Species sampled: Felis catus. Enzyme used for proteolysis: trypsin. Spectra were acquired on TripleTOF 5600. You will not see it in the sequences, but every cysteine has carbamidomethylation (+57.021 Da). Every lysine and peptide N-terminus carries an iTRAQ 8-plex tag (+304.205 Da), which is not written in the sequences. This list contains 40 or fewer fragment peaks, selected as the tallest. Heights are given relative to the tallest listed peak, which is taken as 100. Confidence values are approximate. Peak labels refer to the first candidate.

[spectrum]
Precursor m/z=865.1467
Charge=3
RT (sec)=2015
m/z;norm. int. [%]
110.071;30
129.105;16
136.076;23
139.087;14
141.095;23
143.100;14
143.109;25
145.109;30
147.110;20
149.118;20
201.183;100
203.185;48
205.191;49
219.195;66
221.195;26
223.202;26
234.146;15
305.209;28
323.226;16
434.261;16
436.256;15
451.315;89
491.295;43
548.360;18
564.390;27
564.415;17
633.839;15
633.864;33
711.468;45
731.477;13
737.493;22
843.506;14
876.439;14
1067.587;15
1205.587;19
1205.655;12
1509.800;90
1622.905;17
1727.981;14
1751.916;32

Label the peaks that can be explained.
1509.80,b8
451.32,y1
711.47,y3
491.30,b3(2+)
633.86,b6(2+)
1751.92,b10
1622.91,b9

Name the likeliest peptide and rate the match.
KEDLGDQDLEMFLK - very strong

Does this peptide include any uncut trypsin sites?
Missed after K1; count 1.

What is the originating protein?
AIG1-type G domain-containing protein (GIMAP8, A0ABI8AA40), residues 386 to 399.

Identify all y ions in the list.
y1 and y3.

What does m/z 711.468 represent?
The ion y3 gives the peak at m/z 711.468; it corresponds to the last 3 residues (FLK), charge 1+.